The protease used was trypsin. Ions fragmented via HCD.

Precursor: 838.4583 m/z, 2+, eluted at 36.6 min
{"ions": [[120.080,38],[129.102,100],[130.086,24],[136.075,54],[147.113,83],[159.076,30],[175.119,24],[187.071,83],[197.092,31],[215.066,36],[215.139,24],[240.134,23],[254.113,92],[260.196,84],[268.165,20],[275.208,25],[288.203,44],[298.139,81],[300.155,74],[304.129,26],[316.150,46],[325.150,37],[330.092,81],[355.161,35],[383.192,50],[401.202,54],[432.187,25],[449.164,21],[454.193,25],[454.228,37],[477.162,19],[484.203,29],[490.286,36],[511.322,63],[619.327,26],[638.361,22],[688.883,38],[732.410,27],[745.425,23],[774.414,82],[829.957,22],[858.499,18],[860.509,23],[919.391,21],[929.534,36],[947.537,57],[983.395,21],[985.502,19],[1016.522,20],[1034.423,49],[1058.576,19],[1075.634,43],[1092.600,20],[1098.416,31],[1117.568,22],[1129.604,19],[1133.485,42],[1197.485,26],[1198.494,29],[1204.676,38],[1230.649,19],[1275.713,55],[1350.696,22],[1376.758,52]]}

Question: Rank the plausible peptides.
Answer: DALTAEKSKIETEIK
Estimated probability: 0.99

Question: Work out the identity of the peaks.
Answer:
y1-H2O: 129.102
y1-NH3: 130.086
y1: 147.113
a2: 159.076
b2: 187.071
internal LT: 215.139
y2: 260.196
b3: 300.155
b4-H2O: 383.192
b4: 401.202
b5-H2O: 454.228
y4: 490.286
y5: 619.327
y11^2: 638.361
y12^2: 688.883
y6: 732.410
y13^2: 745.425
y7: 860.509
y8-H2O: 929.534
y8: 947.537
y9: 1075.634
y10: 1204.676
y11: 1275.713
y12: 1376.758

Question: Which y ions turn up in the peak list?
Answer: y1, y2, y4, y5, y6, y7, y8, y9, y10, y11, y12 and y13.

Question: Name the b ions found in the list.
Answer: b2, b3 and b4.

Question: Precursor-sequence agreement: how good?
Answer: From the calculated m/z, 838.4593, an error of -1.2 ppm follows.